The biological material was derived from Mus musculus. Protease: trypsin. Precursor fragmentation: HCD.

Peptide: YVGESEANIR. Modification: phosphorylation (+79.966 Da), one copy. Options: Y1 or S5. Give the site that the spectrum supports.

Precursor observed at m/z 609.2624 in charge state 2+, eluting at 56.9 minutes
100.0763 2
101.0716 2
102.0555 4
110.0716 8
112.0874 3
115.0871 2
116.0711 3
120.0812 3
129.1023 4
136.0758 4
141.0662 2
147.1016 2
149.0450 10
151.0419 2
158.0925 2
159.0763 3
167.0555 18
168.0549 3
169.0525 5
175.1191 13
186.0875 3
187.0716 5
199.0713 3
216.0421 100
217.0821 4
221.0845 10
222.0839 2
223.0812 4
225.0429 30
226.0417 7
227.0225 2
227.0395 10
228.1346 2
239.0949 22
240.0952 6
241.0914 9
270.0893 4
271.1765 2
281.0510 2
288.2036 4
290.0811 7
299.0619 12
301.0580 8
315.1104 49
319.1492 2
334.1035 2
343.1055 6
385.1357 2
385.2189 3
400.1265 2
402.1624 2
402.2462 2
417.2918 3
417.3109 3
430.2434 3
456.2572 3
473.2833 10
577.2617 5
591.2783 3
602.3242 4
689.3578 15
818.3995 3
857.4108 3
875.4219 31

A modification at Y1 accounts for b2 at 343.1055, y6 at 689.3578 and y8 at 875.4219, whereas one at S5 does not. The modified site is Y1, giving Y[Phospho]VGESEANIR.

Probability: 99%
Annotated peaks: 175.1191 -> y1, 288.2036 -> y2, 402.2462 -> y3, 473.2833 -> y4, 602.3242 -> y5, 689.3578 -> y6, 818.3995 -> y7, 875.4219 -> y8, 343.1055 -> b2, 400.1265 -> b3, 158.0925 -> y1-NH3, 271.1765 -> y2-NH3, 385.2189 -> y3-NH3, 456.2572 -> y4-NH3, 857.4108 -> y8-H2O, 216.0421 -> a1, 315.1104 -> a2, 159.0763 -> GE-CO internal, 186.0875 -> AN internal, 187.0716 -> GE internal, 199.0713 -> ES-H2O internal, 217.0821 -> ES internal, 228.1346 -> NI internal, 402.1624 -> SEAN internal, 102.0555 -> E immonium, 112.0874 -> R-NH3 immonium, 136.0758 -> Y immonium